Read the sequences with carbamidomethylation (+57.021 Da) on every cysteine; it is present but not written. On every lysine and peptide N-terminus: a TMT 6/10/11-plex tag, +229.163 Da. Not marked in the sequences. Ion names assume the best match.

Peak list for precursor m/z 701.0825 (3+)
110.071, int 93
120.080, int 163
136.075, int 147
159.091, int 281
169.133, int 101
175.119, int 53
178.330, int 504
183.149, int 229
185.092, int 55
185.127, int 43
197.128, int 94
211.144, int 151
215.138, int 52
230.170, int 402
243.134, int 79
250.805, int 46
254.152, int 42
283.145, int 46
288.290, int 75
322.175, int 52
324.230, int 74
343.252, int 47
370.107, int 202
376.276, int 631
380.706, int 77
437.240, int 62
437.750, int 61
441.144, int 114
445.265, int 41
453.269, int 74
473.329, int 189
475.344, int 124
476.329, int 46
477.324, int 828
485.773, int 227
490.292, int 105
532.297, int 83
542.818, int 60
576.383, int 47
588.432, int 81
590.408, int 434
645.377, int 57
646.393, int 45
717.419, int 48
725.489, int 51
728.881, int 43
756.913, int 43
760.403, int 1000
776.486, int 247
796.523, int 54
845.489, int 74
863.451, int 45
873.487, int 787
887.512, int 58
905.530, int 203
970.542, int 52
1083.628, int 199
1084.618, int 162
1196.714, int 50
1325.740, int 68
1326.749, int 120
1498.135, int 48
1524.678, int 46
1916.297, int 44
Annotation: y1 +K = 376.276, y2 +T = 477.324, y3 +L = 590.408, y4 +W = 776.486, y5 +E = 905.530, y5 2+ = 453.269, b3 +AGS = 445.265, b4 +S = 532.297, b5 +I = 645.377, b6 +D = 760.403, b7 +L = 873.487, b8 +P = 970.542, b9 +L = 1083.628, b10 +L = 1196.714, b11 +E = 1325.740, y5-H2O = 887.512, a7 = 845.489, internal LP-CO = 183.149, internal LT-H2O = 197.128, internal LP = 211.144, internal LT = 215.138, internal LE = 243.134, internal LPL = 324.230, immonium W = 159.091, tag ion = 230.170
Ranking:
  AGSSIDLPLLEWLTK: 0.99
Modified residues: only the fixed ones
Precursor mass error: +1.0 ppm
Intensity explained: 63%
Observed mass: 2100.226 Da
Order not fixed by the main ion series: A1-S3

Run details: Taxon: Homo sapiens. The sample: material: cultured cells. The peptides result from digestion with trypsin. Acquisition: HCD on Orbitrap Fusion Lumos.